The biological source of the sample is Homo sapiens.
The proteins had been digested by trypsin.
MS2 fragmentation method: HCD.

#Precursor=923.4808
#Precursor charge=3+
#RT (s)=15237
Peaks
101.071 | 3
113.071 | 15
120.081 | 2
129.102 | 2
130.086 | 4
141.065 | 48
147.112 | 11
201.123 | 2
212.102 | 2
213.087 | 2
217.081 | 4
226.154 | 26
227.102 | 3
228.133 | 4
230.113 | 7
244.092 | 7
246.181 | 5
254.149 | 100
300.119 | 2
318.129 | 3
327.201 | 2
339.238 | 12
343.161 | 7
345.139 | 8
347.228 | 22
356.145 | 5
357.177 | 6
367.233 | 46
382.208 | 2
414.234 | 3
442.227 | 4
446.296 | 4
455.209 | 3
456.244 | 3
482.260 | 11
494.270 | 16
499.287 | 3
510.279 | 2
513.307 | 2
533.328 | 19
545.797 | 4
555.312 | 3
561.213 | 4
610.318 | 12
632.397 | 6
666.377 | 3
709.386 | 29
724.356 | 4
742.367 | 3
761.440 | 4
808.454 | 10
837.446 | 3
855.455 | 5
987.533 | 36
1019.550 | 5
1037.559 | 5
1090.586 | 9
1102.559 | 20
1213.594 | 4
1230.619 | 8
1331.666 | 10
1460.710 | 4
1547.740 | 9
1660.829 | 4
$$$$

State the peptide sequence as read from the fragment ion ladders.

The 3+ precursor at m/z 923.4808 corresponds to a neutral mass of 2767.421 Da.

y ions in order from the C-terminus, measured from water plus a proton (19.018):
y1 147.112: +128.094 = K
y2 246.181: +99.069 = V
y3 347.228: +101.047 = T
y4 446.296: +99.068 = V
y5 533.328: +87.032 = S
y6 632.397: +99.069 = V
y7 761.440: +129.043 = E
y9 987.533: +226.093 = a gap consistent with E + P
y10 1102.559: +115.026 = D
y11 1230.619: +128.060 = Q
y12 1331.666: +101.047 = T
y13 1460.710: +129.044 = E
y14 1547.740: +87.030 = S
y15 1660.829: +113.089 = L/I
What is left from the last y ion to MH+: 1107.60 = a gap that this step does not resolve

b series | from N-terminus | start H+ (1.007):
b1 141.065: +140.058 = P with the terminal +43.01
b2 254.149: +113.084 = L/I
b3 367.233: +113.084 = L/I
b4 482.260: +115.027 = D
b5 610.318: +128.058 = Q
b6 709.386: +99.068 = V
b7 808.454: +99.068 = V
b9 1037.559: +229.105 = a gap consistent with Q + T

b 1037.559 plus y 1660.829 differs from the neutral mass plus two protons by 71.05 = A

Result: [Carbamyl]-PLLDQVV<gap 229.105>ALSETQD<gap 226.093>EVSVTVK, incomplete where a mass is shown. Each L may be isoleucine.

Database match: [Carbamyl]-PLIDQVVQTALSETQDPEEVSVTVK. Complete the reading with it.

229.105: QT, 229.106 by calculation
226.093: PE, 226.095 by calculation
The peptide's calculated mass is 2767.413 Da.

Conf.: high, 99%
Fragment assignments: 254.15 -> b2; 141.07 -> b1; 367.23 -> b3; 987.53 -> y9; 709.39 -> b6; 226.15 -> a2; 347.23 -> y3; 1102.56 -> y10; 533.33 -> y5; 494.27 -> y9(2+); 113.07 -> a1; 610.32 -> b5; 339.24 -> a3; 147.11 -> y1; 482.26 -> b4; 1331.67 -> y12; 808.45 -> b7; 1090.59 -> b10-18; 1547.74 -> y14; 1230.62 -> y11; 345.14 -> internal TQD; 244.09 -> internal DQ; 343.16 -> internal DQV; 230.11 -> internal QT; 632.40 -> y6; 357.18 -> internal IDQ; 246.18 -> y2; 1037.56 -> b9; 356.15 -> internal PEE; 1019.55 -> b9-18; 217.08 -> internal SE; 446.30 -> y4; 130.09 -> y1-17; 228.13 -> internal QV; 442.23 -> internal DQVV; 1460.71 -> y13; 1660.83 -> y15; 761.44 -> y7; 1213.59 -> y11-17; 455.21 -> internal PEEV; 227.10 -> internal PE; 101.07 -> imm Q; 414.23 -> internal QTAL; 456.24 -> internal IDQV; 318.13 -> internal SET; 300.12 -> internal SET-18; 212.10 -> internal QT-18; 129.10 -> y1-18; 213.09 -> internal DP; 201.12 -> internal LS; 327.20 -> internal QVV